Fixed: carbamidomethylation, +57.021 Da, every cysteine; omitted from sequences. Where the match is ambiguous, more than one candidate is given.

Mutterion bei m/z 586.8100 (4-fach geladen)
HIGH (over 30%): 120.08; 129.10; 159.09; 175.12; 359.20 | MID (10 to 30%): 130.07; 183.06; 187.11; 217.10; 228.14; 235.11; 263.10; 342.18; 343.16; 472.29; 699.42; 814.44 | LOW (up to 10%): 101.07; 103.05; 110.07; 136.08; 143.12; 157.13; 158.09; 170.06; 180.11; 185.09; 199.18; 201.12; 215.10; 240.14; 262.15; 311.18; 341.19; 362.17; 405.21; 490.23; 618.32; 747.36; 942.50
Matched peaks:
175.12,y1 +R
262.15,y2 +S
359.20,y3 +P
180.11,y3²⁺
472.29,y4 +L
699.42,y6 +NL
814.44,y7 +N(+0.98)
942.50,y8 +Q
263.10,b2 +FD
362.17,b3 +V
490.23,b4 +Q
158.09,y1-NH3
341.19,y3-H2O
342.18,y3-NH3
228.14,y4-NH3²⁺
235.11,a2
185.09,internal PS
187.11,internal DV-CO
215.10,internal DV
343.16,internal DVQ
101.07,Q immonium
120.08,F immonium
159.09,W immonium
Best candidate: FDVQLKDLEKWQN(+0.98)NLLPSR 85%; alternatively something unlisted 15%
Modified residues: deamidation on N13 | Matched intensity: 75% | Protein match: Small ribosomal subunit protein uS8 (RPS15A, P62244) | Location: 79-97 | Species: Homo sapiens | Observed mass: 2343.211 Da

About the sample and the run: This sample is of Homo sapiens origin. Proteins were proteolysed with trypsin. Fragmented by HCD.